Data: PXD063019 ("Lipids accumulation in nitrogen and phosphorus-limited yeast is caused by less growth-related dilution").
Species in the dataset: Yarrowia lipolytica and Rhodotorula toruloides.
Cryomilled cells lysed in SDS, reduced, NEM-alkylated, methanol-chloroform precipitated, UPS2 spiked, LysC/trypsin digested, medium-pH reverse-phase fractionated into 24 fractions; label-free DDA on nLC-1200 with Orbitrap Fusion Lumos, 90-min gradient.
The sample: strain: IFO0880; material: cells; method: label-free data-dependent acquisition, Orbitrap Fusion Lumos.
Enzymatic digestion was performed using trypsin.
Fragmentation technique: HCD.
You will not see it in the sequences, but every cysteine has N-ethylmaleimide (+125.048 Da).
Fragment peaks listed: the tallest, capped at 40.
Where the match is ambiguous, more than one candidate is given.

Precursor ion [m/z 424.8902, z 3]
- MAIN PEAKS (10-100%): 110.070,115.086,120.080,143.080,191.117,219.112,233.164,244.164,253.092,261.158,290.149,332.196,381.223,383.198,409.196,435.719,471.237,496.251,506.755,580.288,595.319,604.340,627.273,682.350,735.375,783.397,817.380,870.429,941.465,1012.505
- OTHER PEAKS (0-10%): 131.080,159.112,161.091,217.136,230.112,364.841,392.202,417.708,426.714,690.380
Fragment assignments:
y2 +PK 244.164
y3 +H 381.223
y3²⁺ 191.117
y4 +D 496.251
y5 +V 595.319
y6 +S 682.350
y7 +T 783.397
y7²⁺ 392.202
y8 +S 870.429
y8²⁺ 435.719
y9 +A 941.465
y9²⁺ 471.237
y10 +A 1012.505
y10²⁺ 506.755
y11²⁺ +F 580.288
b2 +IF 261.158
b3 +A 332.196
y7-H2O²⁺ 383.198
y8-H2O²⁺ 426.714
a2 233.164
int. AA-CO 115.086
int. AA 143.080
int. FA 219.112
int. AAS 230.112
int. DH 253.092
int. FAA 290.149
Imm-H 110.070
Imm-F 120.080
Leading candidate: IFAASTSVDHPK 99%
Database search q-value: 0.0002